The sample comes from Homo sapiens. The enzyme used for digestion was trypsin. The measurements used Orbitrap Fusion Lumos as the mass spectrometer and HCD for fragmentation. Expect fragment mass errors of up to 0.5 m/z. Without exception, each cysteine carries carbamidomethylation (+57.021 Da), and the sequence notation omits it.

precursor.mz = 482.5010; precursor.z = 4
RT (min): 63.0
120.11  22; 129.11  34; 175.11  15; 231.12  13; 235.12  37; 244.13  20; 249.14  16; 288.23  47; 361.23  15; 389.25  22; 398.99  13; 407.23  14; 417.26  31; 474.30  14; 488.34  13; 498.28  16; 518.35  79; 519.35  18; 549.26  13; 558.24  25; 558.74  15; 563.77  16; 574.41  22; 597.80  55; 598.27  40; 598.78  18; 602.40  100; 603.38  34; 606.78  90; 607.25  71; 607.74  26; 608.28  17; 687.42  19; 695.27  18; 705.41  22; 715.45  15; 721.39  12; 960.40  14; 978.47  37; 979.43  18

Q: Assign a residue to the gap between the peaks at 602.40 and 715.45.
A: The difference is 113.05, which corresponds to leucine or isoleucine (L/I), residue mass 113.08.

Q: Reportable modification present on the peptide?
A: None to report.

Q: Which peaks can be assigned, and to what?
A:
175.11 → y1 +R
288.23 → y2 +L
417.26 → y3 +E
518.35 → y4 +T
978.47 → y8
558.24 → y9++ +H
606.78 → y10++ +P
389.25 → b3 +KIF
488.34 → b4 +V
602.40 → b6 +GG
715.45 → b7 +I
407.23 → b8++ +P
705.41 → b13++
960.40 → y8-H2O
549.26 → y9-H2O++
597.80 → y10-H2O++
361.23 → a3
574.41 → a6
687.42 → y6-NH3 or a7
120.11 → Imm-F
519.35 → y4 13C
603.38 → b6 13C
979.43 → y8 13C

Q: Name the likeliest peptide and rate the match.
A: KIFVGGIPHNCGETELR (confidence 99%)